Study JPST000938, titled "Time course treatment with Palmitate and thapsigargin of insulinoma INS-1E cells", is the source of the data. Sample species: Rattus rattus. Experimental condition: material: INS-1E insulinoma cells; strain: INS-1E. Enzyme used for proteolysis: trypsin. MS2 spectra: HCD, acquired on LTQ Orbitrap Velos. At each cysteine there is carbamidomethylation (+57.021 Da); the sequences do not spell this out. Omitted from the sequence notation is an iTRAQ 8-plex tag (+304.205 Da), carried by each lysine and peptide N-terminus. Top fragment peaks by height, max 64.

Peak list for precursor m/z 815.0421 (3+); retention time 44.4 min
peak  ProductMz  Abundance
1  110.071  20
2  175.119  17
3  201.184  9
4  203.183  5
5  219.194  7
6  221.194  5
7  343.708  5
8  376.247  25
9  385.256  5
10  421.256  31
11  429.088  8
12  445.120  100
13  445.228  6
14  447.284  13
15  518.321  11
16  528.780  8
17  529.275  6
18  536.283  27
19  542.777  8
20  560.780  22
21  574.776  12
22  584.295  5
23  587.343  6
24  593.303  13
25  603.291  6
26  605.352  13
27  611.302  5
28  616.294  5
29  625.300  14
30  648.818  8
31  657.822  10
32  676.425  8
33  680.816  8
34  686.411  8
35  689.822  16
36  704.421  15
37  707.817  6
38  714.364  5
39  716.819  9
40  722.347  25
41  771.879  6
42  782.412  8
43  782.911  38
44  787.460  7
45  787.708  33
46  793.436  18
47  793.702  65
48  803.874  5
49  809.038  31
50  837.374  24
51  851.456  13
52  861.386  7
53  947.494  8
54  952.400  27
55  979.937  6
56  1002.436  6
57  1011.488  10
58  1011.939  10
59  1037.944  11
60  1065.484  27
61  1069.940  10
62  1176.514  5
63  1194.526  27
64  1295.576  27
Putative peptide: AAASVM(+15.99)CHTELDDADDFVR 0.99
Modified residues: oxidation on M6; Monoisotopic mass: 2442.1098 Da; Precursor mass error: -2.2 ppm; Bonds covered: 16 of 18; Source protein: Testis expressed 30 (Tex30, A0A8I5ZZM4); Position in protein: 107-125; Measured neutral mass: 2442.104 Da
Annotated peaks: y1+ +R 175.119 | y3+ +FV 421.256 | y4+ +D 536.283 | y6+ +AD 722.347 | y7+ +D 837.374 | y8+ +D 952.400 | y9+ +L 1065.484 | y10+ +E 1194.526 | y11+ +T 1295.576 | y12++ +H 716.819 | b1+ +A 376.247 | b2+ +A 447.284 | b3+ +A 518.321 | b4+ +S 605.352 | b5+ +V 704.421 | b6+ +M(+15.99) 851.456 | b7+ +C 1011.488 | b8++ +H 574.776 | b9++ +T 625.300 | b10++ +E 689.822 | b12++ +LD 803.874 | b13++ +D 861.386 | b16++ +ADD 1011.939 | y10-H2O+ 1176.514 | y12-H2O++ 707.817 | b4-H2O+ 587.343 | b5-H2O+ 686.411 | b6-CH4SO+ 787.460 | b7-CH4SO+ 947.494 | b9-H2O++ 616.294 | b10-H2O++ 680.816 | a5+ 676.425 | parent-CH4SO+++ 793.702 | parent-H2O+++ 809.038 | immonium H 110.071